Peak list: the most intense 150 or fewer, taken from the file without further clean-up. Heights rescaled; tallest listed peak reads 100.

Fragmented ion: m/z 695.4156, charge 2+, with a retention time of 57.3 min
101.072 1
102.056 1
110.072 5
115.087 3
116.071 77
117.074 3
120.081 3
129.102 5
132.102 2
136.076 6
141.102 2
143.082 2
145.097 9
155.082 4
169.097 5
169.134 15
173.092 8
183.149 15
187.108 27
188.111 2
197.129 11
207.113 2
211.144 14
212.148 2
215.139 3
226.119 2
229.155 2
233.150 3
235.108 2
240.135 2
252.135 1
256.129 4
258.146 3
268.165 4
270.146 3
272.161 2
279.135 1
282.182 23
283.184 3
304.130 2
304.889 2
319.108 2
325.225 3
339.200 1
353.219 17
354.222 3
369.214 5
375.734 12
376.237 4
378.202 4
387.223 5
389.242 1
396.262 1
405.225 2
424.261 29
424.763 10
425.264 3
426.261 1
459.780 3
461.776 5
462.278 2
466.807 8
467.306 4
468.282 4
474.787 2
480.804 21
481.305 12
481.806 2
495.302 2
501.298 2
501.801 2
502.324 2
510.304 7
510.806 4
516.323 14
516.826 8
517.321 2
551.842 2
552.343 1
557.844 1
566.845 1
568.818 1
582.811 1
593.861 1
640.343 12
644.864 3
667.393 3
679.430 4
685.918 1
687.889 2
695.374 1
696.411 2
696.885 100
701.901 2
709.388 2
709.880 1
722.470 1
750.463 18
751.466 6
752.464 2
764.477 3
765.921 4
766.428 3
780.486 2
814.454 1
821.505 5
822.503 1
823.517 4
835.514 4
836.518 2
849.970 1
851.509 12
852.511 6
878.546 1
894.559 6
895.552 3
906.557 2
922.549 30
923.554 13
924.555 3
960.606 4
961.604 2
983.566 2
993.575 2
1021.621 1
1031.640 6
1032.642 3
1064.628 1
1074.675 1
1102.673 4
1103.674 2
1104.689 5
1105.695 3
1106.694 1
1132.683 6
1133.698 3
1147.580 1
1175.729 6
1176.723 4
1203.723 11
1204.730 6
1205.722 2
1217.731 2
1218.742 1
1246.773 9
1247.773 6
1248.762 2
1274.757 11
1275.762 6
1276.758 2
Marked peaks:
- 116.071: y1
- 922.549: b10
- 187.108: y2
- 282.182: internal API
- 353.219: y4-H2O
- 923.554: b10 isotope
- 851.509: b9
- 1203.723: b13
- 1274.757: b14
- 1246.773: a14
- 145.097: a2
- 173.092: b2
- 510.304: b11++
- 1175.729: a13
- 894.559: a10
- 852.511: b9 isotope
- 1275.762: b14 isotope
- 1204.730: b13 isotope
- 1247.773: a14 isotope
- 1132.683: b12
- 461.776: b10++
- 1104.689: a12
- 369.214: b4
- 169.097: y2-H2O
- 510.806: b11++ isotope
- 823.517: a9
- 155.082: b2-H2O
- 1176.723: a13 isotope
- 268.165: internal APV
- 468.282: y5
- 924.555: b10 2nd isotope
- 283.184: internal API isotope
- 1105.695: a12 isotope
- 258.146: y3
- 667.393: b7
- 117.074: y1 isotope
- 354.222: y4-H2O isotope
- 270.146: b3
- 1217.731: y13
- 462.278: b10++ isotope
- 501.298: b11-H2O++
- 495.302: internal PVAAR
- 1276.758: b14 2nd isotope
- 240.135: y3-H2O
- 188.111: y2 isotope
- 1205.722: b13 2nd isotope
- 501.801: b11-H2O++ isotope
- 426.261: b9++
- 1021.621: y11
- 1218.742: y13 isotope
- 339.200: internal APVA
- 566.845: b12++
- 1106.694: a12 2nd isotope
- 557.844: b12-H2O++
- 252.135: b3-H2O
Top hit: TAPVAARLAAPIAAP
Confidence: 99%
Chemical formula: C63H108N18O17
Calculated mass: 1388.8140 Da
Matched intensity: 44%
Measured neutral mass: 1388.817 Da
Residues the ladder does not order: T1-A2, A5-R7, L8-A9

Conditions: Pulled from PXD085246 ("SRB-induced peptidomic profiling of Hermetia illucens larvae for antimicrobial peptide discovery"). Species: Hermetia illucens. Recorded for this sample: material: whole larvae; time: fifth-instar larvae, 24 h after challenge; treatment: untreated control; extract: 8 M urea lysate, ultrafiltration filtrate (peptides). Take into account that no protease digestion was applied to these peptides. Spectra from Q Exactive HF-X, fragmentation method HCD.